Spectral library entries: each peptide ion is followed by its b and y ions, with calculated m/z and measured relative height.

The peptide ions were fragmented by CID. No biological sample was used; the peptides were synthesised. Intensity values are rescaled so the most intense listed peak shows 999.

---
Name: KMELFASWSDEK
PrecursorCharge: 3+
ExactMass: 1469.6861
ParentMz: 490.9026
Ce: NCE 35
peak_list:
  147.113: 40  # y1
  196.095: 360  # y3²⁺
  239.611: 10  # y4²⁺
  251.638: 10  # b4²⁺
  260.143: 30  # b2
  276.155: 280  # y2
  325.173: 90  # b5²⁺
  332.650: 240  # y5²⁺
  360.691: 390  # b6²⁺
  376.167: 470  # y6²⁺
  389.185: 60  # b3
  391.182: 150  # y3
  404.207: 350  # b7²⁺
  411.685: 260  # y7²⁺
  478.214: 589  # y4
  485.219: 999  # y8²⁺
  497.247: 70  # b8²⁺
  502.269: 230  # b4
  540.763: 130  # b9²⁺
  541.761: 50  # y9²⁺
  598.276: 90  # b10²⁺
  606.283: 50  # y10²⁺
  649.338: 450  # b5
  662.798: 210  # b11²⁺
  664.294: 430  # y5
  671.803: 170  # y11²⁺
  720.375: 480  # b6
  751.326: 360  # y6
  807.407: 260  # b7
  822.363: 100  # y7

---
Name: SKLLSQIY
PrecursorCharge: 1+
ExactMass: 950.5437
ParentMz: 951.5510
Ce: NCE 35
peak_list:
  329.218: 40  # b3
  442.302: 120  # b4
  510.256: 40  # y4
  529.334: 50  # b5
  623.340: 30  # y5
  657.393: 190  # b6
  736.424: 30  # y6
  770.477: 999  # b7

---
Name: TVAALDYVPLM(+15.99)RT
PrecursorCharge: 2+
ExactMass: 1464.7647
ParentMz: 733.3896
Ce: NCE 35
peak_list:
  272.160: 10  # b3
  276.167: 20  # y2
  343.198: 20  # b4
  423.202: 10  # y3
  456.282: 30  # b5
  536.286: 10  # y4
  562.294: 10  # y9²⁺
  571.309: 50  # b6
  633.339: 999  # y5
  673.860: 90  # b12²⁺
  682.866: 10  # y12²⁺
  833.440: 300  # b8
  895.471: 100  # y7
  1010.498: 170  # y8
  1123.582: 50  # y9
  1190.613: 30  # b11
  1194.619: 20  # y10
  1265.656: 20  # y11

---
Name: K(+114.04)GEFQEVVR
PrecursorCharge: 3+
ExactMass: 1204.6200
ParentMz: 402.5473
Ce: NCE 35
peak_list:
  175.119: 90  # y1
  187.132: 30  # y3²⁺
  215.108: 10  # b3²⁺
  251.653: 40  # y4²⁺
  274.187: 390  # y2
  288.642: 40  # b4²⁺
  300.167: 40  # b2
  315.682: 50  # y5²⁺
  352.672: 999  # b5²⁺
  373.256: 470  # y3
  389.216: 30  # y6²⁺
  417.193: 330  # b6²⁺
  429.209: 120  # b3
  453.738: 10  # y7²⁺
  466.727: 230  # b7²⁺
  502.298: 789  # y4
  516.261: 40  # b8²⁺
  576.278: 150  # b4
  630.357: 20  # y5
  704.336: 60  # b5
  833.379: 30  # b6